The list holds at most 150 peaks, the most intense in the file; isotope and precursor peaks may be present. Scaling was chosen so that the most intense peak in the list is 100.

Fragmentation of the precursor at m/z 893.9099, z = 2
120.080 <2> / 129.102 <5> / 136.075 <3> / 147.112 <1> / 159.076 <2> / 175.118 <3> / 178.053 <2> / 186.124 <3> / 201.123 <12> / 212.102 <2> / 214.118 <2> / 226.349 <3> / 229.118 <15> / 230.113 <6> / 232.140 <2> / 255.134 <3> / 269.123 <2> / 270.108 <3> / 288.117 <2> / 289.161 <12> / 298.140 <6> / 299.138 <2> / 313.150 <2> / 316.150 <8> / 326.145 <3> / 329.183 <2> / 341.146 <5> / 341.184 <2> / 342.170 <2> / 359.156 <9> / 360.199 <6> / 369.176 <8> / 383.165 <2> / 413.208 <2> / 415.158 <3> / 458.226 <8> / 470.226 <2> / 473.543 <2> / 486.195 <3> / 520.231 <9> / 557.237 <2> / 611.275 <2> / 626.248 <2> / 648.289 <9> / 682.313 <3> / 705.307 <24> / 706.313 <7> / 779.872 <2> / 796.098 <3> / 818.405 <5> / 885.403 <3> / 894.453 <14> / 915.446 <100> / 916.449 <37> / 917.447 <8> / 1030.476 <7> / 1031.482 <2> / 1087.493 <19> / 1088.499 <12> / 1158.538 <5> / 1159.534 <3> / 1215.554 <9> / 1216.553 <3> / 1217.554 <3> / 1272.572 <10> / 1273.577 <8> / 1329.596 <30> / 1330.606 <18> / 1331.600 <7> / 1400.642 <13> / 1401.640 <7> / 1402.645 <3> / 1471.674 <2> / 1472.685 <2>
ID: VESAAGGGAGDPLGGAC[+57.0215]AGGR
Estimated confidence: confident
Modifications: carbamidomethylation on C17
Precursor error: -0.7 ppm
Share of listed intensity explained: 87%
Backbone bonds with an ion: 18 of 20
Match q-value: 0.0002
From protein: SH2 domain-containing adapter protein B (SHB, Q15464)
Residues: 188-208
Residues the ladder does not order: V1-E2, G15-A16
Identified fragments:
915.45	y10
916.45	y10+i
1329.60	y16
705.31	y8
1087.49	y12
1330.61	y16+i
229.12	b2
1400.64	y17
201.12	a2
1088.50	y12+i
289.16	y3
1272.57	y15
520.23	y5
1215.55	y14
359.16	internal-ESAA
648.29	y7
369.18	b4-H2O
316.15	b3
458.23	b5
917.45	y10+2i
1273.58	y15+i
1030.48	y11
706.31	y8+i
1331.60	y16+2i
1401.64	y17+i
298.14	b3-H2O
360.20	y4
230.11	internal-SAA
341.15	internal-AGDP
1158.54	y13
818.41	y9
270.11	internal-GDP
682.31	b9-H2O
1159.53	y13+i
1216.55	y14+i
175.12	y1
1217.55	y14+2i
1402.65	y17+2i
885.40	parent-NH3^2
159.08	internal-SA
288.12	internal-ESA
232.14	y2
1472.69	y18+i
1471.67	y18
1031.48	y11+i
212.10	internal-SAA-H2O
611.28	b8-H2O

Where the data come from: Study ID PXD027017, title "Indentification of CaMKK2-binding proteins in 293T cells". The sample originates from Homo sapiens. Conditions of this sample: strain: HEK293T; material: cells; genotype: Flag empty vector; treatment: pull-down control (Flag empty vector); extract: anti-Flag immunoprecipitate. Proteins were cut into peptides with trypsin. How were the spectra acquired? On Q Exactive, using HCD.